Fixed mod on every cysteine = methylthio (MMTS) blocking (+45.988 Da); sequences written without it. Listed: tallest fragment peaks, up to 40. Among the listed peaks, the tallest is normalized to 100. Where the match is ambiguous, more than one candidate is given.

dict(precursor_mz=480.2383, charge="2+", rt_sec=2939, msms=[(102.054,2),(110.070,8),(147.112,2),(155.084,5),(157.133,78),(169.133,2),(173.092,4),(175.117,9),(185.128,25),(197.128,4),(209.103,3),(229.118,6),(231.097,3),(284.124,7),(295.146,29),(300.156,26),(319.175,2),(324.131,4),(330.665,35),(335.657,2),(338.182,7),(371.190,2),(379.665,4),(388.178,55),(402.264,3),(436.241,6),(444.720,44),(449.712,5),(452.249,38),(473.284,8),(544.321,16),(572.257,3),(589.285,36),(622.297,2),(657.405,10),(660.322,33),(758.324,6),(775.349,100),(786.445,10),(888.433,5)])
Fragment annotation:
y_6: 775.349
a_2: 157.133
y_6^2+: 388.178
y_7^2+: 444.720
y_4: 589.285
y_5^2+: 330.665
y_5: 660.322
y_4^2+: 295.146
b_3: 300.156
b_2: 185.128
y_1: 175.117
Imm-H: 110.070
y_2: 338.182
y_6-17: 758.324
int(LD): 229.118
y_7: 888.433
y_6-17^2+: 379.665
int(DAH): 324.131
int(AH): 209.103
y_4-17: 572.257
b_4: 371.190
b_6: 622.297
Interpretation: ALDAHNYR
Match probability: 99%
Next best: none found
Molecular formula: C41H62N14O13
Theoretical neutral mass: 958.4621 Da
Protein match: Venom allergen/ancylostoma secreted protein-like 12 (G4XWY0)
Position in protein: 270-277
Organism: Heligmosomoides polygyrus
Precursor neutral mass: 958.462 Da
Specificity: one end was not made by the enzyme

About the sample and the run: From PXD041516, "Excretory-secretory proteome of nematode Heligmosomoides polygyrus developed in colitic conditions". Source organism: Heligmosomoides polygyrus bakeri. The proteins underwent trypsin digestion. These spectra were measured on LTQ Orbitrap Elite.